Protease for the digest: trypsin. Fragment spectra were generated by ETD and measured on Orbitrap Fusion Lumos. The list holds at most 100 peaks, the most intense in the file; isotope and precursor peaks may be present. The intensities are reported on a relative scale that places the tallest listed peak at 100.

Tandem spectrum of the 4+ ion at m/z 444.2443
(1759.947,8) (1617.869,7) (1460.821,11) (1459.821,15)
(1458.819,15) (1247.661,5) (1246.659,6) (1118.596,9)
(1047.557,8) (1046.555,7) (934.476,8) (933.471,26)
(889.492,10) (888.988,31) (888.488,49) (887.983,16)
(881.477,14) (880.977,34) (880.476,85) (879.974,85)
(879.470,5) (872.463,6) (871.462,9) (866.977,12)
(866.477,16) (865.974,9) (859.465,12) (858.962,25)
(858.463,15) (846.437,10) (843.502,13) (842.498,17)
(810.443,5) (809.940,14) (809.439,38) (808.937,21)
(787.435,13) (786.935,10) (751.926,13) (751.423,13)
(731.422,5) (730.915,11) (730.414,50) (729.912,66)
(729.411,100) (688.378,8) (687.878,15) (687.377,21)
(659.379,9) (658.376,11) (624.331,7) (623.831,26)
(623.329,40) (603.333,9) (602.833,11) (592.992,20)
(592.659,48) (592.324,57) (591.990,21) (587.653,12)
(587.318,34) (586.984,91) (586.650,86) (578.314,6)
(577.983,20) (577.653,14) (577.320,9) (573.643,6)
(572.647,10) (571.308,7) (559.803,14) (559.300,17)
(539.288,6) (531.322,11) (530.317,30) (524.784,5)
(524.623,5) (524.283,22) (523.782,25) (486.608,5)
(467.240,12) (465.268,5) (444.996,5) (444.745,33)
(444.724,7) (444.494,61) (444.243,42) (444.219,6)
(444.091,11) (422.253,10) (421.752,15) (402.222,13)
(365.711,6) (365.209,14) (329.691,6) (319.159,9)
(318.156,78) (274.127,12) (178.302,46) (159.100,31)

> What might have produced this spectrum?
WNRPKM(ox)SLAQKKDR
Confidence in the match: near certain, 99%
Other possibilities: none close

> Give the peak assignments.
159.100 (z1); 274.127 (z2); 318.156 (c2); 319.159 (c2 iso1); 329.691 (z5++); 365.209 (z6++); 365.711 (z6++ iso1); 402.222 (z3); 421.752 (z7++); 422.253 (z7++ iso1); 444.243 (precursor++++); 444.494 (precursor++++ iso1); 444.745 (precursor++++ iso2); 444.996 (precursor++++ iso3); 465.268 (z8++); 467.240 (c7++); 486.608 (z12+++); 523.782 (c8++); 524.283 (c8++ iso1); 524.784 (c8++ iso2); 530.317 (z4); 531.322 (z4+H); 559.300 (c9++); 559.803 (c9++ iso1); 571.308 (c4); 591.990 (precursor+++); 602.833 (z10++); 603.333 (z10++ iso1); 623.329 (c10++); 623.831 (c10++ iso1); 624.331 (c10++ iso2); 658.376 (z5); 659.379 (z5+H); 687.377 (c11++); 687.878 (c11++ iso1); 688.378 (c11++ iso2); 729.411 (z6); 730.414 (z6 iso1); 731.422 (z6 iso2); 751.423 (c12++); 751.926 (c12++ iso1); 808.937 (c13++); 809.439 (c13++ iso1); 809.940 (c13++ iso2); 810.443 (c13++ iso3); 842.498 (z7); 843.502 (z7+H); 846.437 (c6); 933.471 (c7); 934.476 (c7 iso1); 1046.555 (c8); 1047.557 (c8 iso1); 1458.819 (z12+H); 1459.821 (z12+H iso1); 1460.821 (z12+H iso2)

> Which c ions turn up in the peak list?
c2, c4, c6, c7, c8, c9, c10, c11, c12 and c13.